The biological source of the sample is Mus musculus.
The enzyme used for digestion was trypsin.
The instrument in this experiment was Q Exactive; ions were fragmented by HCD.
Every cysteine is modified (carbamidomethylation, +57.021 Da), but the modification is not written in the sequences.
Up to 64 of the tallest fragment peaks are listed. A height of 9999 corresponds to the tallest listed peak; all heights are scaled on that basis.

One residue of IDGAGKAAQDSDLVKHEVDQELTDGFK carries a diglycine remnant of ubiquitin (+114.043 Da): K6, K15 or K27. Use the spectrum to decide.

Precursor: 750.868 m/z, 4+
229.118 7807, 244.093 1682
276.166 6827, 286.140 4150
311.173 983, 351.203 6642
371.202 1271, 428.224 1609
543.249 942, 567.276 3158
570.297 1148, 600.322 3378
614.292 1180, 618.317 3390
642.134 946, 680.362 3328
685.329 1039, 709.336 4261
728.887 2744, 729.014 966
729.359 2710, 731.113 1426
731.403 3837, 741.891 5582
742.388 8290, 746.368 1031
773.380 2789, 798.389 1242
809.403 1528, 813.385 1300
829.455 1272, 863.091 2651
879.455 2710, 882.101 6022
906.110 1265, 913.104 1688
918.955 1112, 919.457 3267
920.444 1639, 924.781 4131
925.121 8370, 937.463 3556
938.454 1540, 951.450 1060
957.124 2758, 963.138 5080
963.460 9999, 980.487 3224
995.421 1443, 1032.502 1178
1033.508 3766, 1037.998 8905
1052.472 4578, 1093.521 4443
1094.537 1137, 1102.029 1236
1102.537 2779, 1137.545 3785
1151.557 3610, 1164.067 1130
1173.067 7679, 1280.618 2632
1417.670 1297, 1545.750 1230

The site of modification is K6; the peptide is IDGAGK(gg)AAQDSDLVKHEVDQELTDGFK. Fits K6, not K15: y18++ at 1037.998, y20++ at 1137.545 and y21++ at 1173.067. A fit to y3 at 351.203, y18++ at 1037.998 and y21++ at 1173.067 is obtained with K6 and not with K27.

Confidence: 0.99
Ions assigned: 229.118 -> b2, 244.093 -> internal QD, 286.140 -> b3, 351.203 -> y3, 371.202 -> internal AGK(gg), 428.224 -> internal GAGK(gg), 567.276 -> y5, 680.362 -> y6, 709.336 -> y12++, 746.368 -> prec-H2O++++, 773.380 -> y13++, 809.403 -> y7, 863.091 -> y22+++, 879.455 -> y15++, 882.101 -> y23+++, 919.457 -> y8-H2O, 920.444 -> y8-NH3, 924.781 -> y25+++, 925.121 -> y25+++ isotope, 937.463 -> y8, 980.487 -> y17++, 1032.502 -> b19++, 1037.998 -> y18++, 1093.521 -> y19-NH3++, 1102.029 -> y19++, 1102.537 -> y19++ isotope, 1137.545 -> y20++, 1151.557 -> y10, 1164.067 -> y21-H2O++, 1173.067 -> y21++, 1417.670 -> y12, 1545.750 -> y13